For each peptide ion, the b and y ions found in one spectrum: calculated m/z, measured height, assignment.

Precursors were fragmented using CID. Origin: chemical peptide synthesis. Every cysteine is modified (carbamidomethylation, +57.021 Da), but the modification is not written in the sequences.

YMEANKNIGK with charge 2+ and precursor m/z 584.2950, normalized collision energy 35
204.134[11] y2
280.182[1] y5²⁺
295.111[24] b2
317.218[6] y3
337.203[2] y6²⁺
369.168[4] b6²⁺
372.722[4] y7²⁺
424.154[18] b3
426.189[5] b7²⁺
431.261[16] y4
437.243[38] y8²⁺
482.731[12] b8²⁺
495.191[9] b4
502.763[42] y9²⁺
511.242[15] b9²⁺
559.356[22] y5
609.234[5] b5
673.399[28] y6
737.329[7] b6
744.436[53] y7
851.372[12] b7
873.479[100] y8
964.456[28] b8
1004.519[11] y9
1021.477[30] b9

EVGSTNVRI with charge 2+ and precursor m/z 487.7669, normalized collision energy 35
229.118[31] b2
288.203[100] y2
301.685[4] y5²⁺
345.201[6] y6²⁺
373.172[38] b4
373.711[19] y7²⁺
387.271[38] y3
422.220[19] b8²⁺
423.246[6] y8²⁺
474.219[4] b5
501.314[69] y4
588.262[2] b6
602.362[81] y5
687.331[4] b7
689.394[8] y6
746.416[92] y7
843.432[4] b8

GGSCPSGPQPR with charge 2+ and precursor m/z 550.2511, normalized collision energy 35
175.119[3] y1
202.082[2] b3
272.172[17] y2
362.113[10] b4
369.698[7] y7²⁺
400.230[2] y3
449.714[32] y8²⁺
459.166[4] b5
493.230[9] y9²⁺
497.283[10] y4
521.740[9] y10²⁺
603.219[4] b7
641.337[8] y6
738.389[100] y7
828.331[11] b9
898.420[1] y8
925.383[1] b10

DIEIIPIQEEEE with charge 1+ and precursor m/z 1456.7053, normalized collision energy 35
471.245[2] b4
584.329[3] b5
663.247[3] y5
681.382[1] b6
794.466[2] b7
873.384[100] y7
922.524[3] b8
986.468[13] y8
1051.567[7] b9
1099.552[5] y9
1180.610[7] b10
1228.594[6] y10
1309.652[17] b11

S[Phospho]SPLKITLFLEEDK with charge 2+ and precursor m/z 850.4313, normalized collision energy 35
262.140[8] y2
352.090[3] b3
391.182[13] y3
404.204[1] b7²⁺
460.746[2] b8²⁺
465.174[2] b4
520.225[41] y4
534.280[1] b9²⁺
554.300[2] y9²⁺
590.823[10] b10²⁺
593.269[2] b5
618.348[19] y10²⁺
633.309[42] y5
674.890[11] y11²⁺
706.354[25] b6
719.865[5] b12²⁺
723.416[100] y12²⁺
766.932[99] y13²⁺
777.379[24] b13²⁺
780.377[61] y6
807.401[17] b7
893.461[30] y7
920.485[10] b8
994.509[93] y8
1067.554[9] b9
1107.593[100] y9
1180.638[7] b10
1235.688[24] y10
1309.680[9] b11
1348.772[35] y11
1438.723[7] b12
1445.825[3] y12
1553.750[11] b13

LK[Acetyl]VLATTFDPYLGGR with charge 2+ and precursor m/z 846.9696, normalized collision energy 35
284.197[23] b2
289.162[12] y3
383.265[37] b3
385.245[1] b7²⁺
402.246[6] y4
496.349[18] b4
565.309[2] y5
567.386[35] b5
662.362[97] y6
668.434[17] b6
705.375[2] y13²⁺
769.482[16] b7
777.389[72] y7
790.428[3] y14²⁺
916.550[20] b8
924.457[71] y8
1025.505[72] y9
1031.577[45] b9
1126.553[100] y10
1128.630[2] b10
1197.590[64] y11
1291.693[4] b11
1310.674[62] y12
1404.777[13] b12
1409.742[46] y13
1461.799[2] b13
1518.820[2] b14

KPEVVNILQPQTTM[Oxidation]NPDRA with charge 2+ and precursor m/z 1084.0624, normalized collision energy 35
355.198[1] b3
454.266[4] b4
458.236[5] y4
525.238[2] y9²⁺
553.334[8] b5
572.279[4] y5
573.764[1] y10²⁺
667.377[5] b6
719.314[3] y6
780.461[19] b7
820.362[5] y7
857.433[4] y15²⁺
893.545[27] b8
921.409[6] y8
971.489[2] y17²⁺
1020.015[3] y18²⁺
1021.604[70] b9
1039.539[14] b18²⁺
1049.468[4] y9
1118.657[1] b10
1146.521[100] y10
1246.715[3] b11
1274.579[22] y11
1347.763[2] b12
1387.663[29] y12
1500.748[5] y13
1595.846[1] b14
1614.790[12] y14
1709.889[2] b15
1713.859[4] y15
1812.927[3] y16
1921.969[4] b17
1941.970[1] y17

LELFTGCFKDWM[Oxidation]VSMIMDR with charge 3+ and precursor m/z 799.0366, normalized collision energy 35
243.134[10] b2
290.146[2] y2
356.218[8] b3
421.186[7] y3
426.209[1] y7²⁺
499.727[5] y8²⁺
503.286[7] b4
534.270[16] y4
548.778[5] b9²⁺
592.767[8] y9²⁺
604.334[6] b5
606.292[2] b10²⁺
650.280[11] y10²⁺
661.356[6] b6
665.311[18] y5
699.332[12] b11²⁺
714.328[17] y11²⁺
752.343[48] y6
772.849[29] b12²⁺
787.862[18] y12²⁺
821.386[8] b7
822.383[16] b13²⁺
851.411[23] y7
865.899[13] b14²⁺
867.877[10] y13²⁺
896.388[54] y14²⁺
931.420[9] b15²⁺
946.912[63] y15²⁺
968.455[6] b8
987.962[12] b16²⁺
998.447[12] y8
1020.446[60] y16²⁺
1053.482[7] b17²⁺
1076.988[100] y17²⁺
1096.550[3] b9
1110.995[8] b18²⁺
1141.509[9] y18²⁺
1184.526[3] y9
1211.577[6] b10
1299.553[1] y10
1397.656[1] b11